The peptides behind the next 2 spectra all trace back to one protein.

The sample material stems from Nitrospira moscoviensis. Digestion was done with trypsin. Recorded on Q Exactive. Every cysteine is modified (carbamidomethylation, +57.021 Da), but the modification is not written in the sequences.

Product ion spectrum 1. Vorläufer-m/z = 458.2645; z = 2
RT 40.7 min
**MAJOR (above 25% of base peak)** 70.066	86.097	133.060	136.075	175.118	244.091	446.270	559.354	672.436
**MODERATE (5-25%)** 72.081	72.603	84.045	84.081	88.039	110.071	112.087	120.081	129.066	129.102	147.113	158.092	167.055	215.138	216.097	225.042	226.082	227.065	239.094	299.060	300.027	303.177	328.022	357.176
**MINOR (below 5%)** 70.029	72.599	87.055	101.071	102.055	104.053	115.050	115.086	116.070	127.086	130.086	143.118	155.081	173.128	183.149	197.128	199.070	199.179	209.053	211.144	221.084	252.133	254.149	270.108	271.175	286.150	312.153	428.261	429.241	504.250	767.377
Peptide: DQLIGTLR, very high
Assigned peaks:
| m/z | ion |
|---|---|
| 84.05 | imm Q-NH3 |
| 86.10 | imm L/I |
| 88.04 | a(1) |
| 101.07 | imm Q |
| 112.09 | imm R-NH3 |
| 158.09 | y(1)-NH3 |
| 175.12 | y(1) |
| 197.13 | internal-TL-H2O |
| 215.14 | internal-TL |
| 216.10 | a(2) |
| 226.08 | b(2)-H2O |
| 227.07 | b(2)-NH3 |
| 244.09 | b(2) |
| 271.18 | y(2)-NH3 |
| 357.18 | b(3) |
| 428.26 | y(4)-H2O |
| 429.24 | y(4)-NH3 |
| 446.27 | y(4) |
| 559.35 | y(5) |
| 672.44 | y(6) |

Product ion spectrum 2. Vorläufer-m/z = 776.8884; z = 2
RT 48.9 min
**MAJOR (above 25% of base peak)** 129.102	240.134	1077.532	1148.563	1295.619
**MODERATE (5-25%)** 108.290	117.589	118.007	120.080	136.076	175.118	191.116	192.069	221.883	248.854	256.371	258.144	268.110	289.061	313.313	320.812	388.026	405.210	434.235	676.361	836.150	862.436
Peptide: EKFATNWELSTAR, very high
Assigned peaks:
| m/z | ion |
|---|---|
| 120.08 | imm F |
| 175.12 | y(1) |
| 240.13 | b(2)-H2O |
| 258.14 | b(2) |
| 405.21 | b(3) |
| 434.24 | y(4) |
| 676.36 | y(6) |
| 862.44 | y(7) |
| 1077.53 | y(9) |
| 1148.56 | y(10) |
| 1295.62 | y(11) |

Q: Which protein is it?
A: OmpA-like domain-containing protein (NITMOv2_2507, A0A0K2GD97).

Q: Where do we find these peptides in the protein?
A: DQLIGTLR (243-250), EKFATNWELSTAR (439-451).

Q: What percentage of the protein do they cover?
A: 4% (21 of 513 residues).